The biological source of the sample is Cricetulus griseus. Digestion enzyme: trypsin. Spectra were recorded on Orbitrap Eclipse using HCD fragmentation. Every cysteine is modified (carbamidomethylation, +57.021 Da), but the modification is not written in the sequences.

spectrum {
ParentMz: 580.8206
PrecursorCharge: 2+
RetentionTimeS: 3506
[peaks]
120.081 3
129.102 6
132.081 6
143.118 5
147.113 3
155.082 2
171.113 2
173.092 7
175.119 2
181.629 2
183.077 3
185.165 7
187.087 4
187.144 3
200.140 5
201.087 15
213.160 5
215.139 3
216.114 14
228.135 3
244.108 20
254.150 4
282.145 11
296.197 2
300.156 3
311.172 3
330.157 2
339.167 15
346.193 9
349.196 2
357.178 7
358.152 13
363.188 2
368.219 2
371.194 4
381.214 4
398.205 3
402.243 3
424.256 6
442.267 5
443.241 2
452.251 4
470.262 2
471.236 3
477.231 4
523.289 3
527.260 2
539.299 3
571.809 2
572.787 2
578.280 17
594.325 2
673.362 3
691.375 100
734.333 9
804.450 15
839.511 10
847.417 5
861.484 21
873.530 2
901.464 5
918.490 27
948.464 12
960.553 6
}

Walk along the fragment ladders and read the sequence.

The 2+ precursor at m/z 580.8206 corresponds to a neutral mass of 1159.627 Da.

For the y series, read from the C-terminus and start from water plus a proton (19.018):
y1 147.113: +128.095 = K
y3 381.214: +234.101 = a gap that could be A + Y, or F + S, or H + P
y4 452.251: +71.037 = A
y5 523.289: +71.038 = A
y6 594.325: +71.036 = A
y7 691.375: +97.050 = P
y9 861.484: +170.109 = a gap that could be A + V, or G + L/I
y10 960.553: +99.069 = V
Delta mass, final y ion to intact peptide (MH+): 200.08 = a gap that could be A + E

b ladder, starting at 1.007 for a proton, read from the N-terminus:
b2 201.087: +200.080 = a gap that could be A + E
b3 300.156: +99.069 = V
b4 357.178: +57.022 = G
b5 470.262: +113.084 = L/I

From these steps alone: [200.080 Da]VGLPAAA[234.101 Da]K. Read L as L or I.

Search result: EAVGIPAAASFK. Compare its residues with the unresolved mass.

- EA: calculated 200.080, observed 200.080
- SF: calculated 234.100, observed 234.101
The peptide's calculated mass is 1159.624 Da.

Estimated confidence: 0.99
Peak assignments:
| m/z | ion |
|---|---|
| 120.081 | Imm-F |
| 129.102 | y1-18 |
| 143.118 | int AV-28 |
| 147.113 | y1 |
| 171.113 | int AV |
| 173.092 | a2 |
| 183.077 | b2-18 |
| 201.087 | b2 |
| 228.135 | int AVG |
| 282.145 | b3-18 |
| 300.156 | b3 |
| 311.172 | int PAAA |
| 339.167 | b4-18 |
| 346.193 | y7(2+) |
| 357.178 | b4 |
| 381.214 | y3 |
| 398.205 | int PAAAS |
| 442.267 | a5 |
| 452.251 | y4 |
| 470.262 | b5 |
| 523.289 | y5 |
| 571.809 | p-18(2+) |
| 594.325 | y6 |
| 673.362 | y7-18 |
| 691.375 | y7 |
| 861.484 | y9 |
| 960.553 | y10 |
Probable co-eluting peptide: GWNILTNSEK/2 at m/z 581.30, with b2 244.108, b3 358.152, y3 363.188, b4 471.236, y4 477.231, y5 578.280, y7 804.450, y8 918.490